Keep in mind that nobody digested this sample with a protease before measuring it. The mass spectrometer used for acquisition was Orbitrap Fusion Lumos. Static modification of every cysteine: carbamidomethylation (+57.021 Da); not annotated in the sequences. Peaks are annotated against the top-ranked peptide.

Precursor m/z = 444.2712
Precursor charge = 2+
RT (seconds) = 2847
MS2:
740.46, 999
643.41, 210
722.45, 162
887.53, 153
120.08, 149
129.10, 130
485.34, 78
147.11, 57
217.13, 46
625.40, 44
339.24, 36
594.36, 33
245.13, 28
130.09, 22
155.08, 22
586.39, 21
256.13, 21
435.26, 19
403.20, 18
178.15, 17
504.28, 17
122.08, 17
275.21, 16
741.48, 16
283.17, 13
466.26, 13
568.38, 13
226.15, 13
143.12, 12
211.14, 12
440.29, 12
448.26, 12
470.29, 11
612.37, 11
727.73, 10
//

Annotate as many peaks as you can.
147.11 = y1, 275.21 = y2, 485.34 = y4, 586.39 = y5, 643.41 = y6, 740.46 = y7, 245.13 = b2, 403.20 = b4, 129.10 = y1-H2O, 130.09 = y1-NH3, 568.38 = y5-H2O, 625.40 = y6-H2O, 722.45 = y7-H2O, 217.13 = a2, 435.26 = p-H2O++, 887.53 = p, 155.08 = int PG, 211.14 = int PL, 256.13 = int PGT, 339.24 = int PLK, 440.29 = int TPLK, 466.26 = int PGTPL, 594.36 = int PGTPLK, 120.08 = imm F

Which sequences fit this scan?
{"FPGTPLKK": "firm"}

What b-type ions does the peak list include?
b2 and b4.

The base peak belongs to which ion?
It is y7 at m/z 740.46: the last 7 residues (PGTPLKK), charge 1+.

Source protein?
Proline and serine-rich protein 1 (PROSER1, Q86XN7), residues 159 to 166.